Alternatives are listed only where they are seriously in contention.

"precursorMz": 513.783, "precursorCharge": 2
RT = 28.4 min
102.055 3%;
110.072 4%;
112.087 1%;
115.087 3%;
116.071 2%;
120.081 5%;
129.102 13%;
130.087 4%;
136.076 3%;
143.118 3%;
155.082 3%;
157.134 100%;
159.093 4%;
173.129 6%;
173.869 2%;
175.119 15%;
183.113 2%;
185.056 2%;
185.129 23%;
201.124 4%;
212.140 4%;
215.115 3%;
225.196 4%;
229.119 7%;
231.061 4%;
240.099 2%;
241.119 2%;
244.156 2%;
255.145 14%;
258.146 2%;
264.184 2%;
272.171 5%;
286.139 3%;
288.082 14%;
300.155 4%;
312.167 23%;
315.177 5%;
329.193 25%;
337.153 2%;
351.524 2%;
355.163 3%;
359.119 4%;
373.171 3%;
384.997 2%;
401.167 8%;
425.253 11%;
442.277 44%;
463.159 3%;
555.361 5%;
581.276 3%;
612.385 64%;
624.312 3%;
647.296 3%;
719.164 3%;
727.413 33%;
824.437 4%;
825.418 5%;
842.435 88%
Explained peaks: 175.119 = y1, 272.171 = y2, 329.193 = y3, 442.277 = y4, 555.361 = y5, 612.385 = y6, 727.413 = y7, 842.435 = y8, 185.129 = b2, 300.155 = b3, 255.145 = y2-NH3, 312.167 = y3-NH3, 425.253 = y4-NH3, 825.418 = y8-NH3, 157.134 = a2, 155.082 = int(GP), 201.124 = int(LD-CO), 229.119 = int(LD), 231.061 = int(DD), 286.139 = int(DGI), 288.082 = int(DDG), 401.167 = int(LDDG), 112.087 = immonium R-NH3
Ranking:
1) ALDDGIIGPR (prob. 0.99)
Modified residues: none | Monoisotopic mass: 1025.5506 Da | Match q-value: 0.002 | Protein: Phosphatase NudJ (nudJ, Q9I0L3) | Location: 98-107 | Species: Pseudomonas aeruginosa | Observed mass: 1025.551 Da

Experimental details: The sample comes from Pseudomonas aeruginosa PAO1. Sample conditions: strain: MPAO1 mvaU-His; material: purified MvaU-His protein (gel band). Proteins were digested with trypsin. The data come from Q Exactive.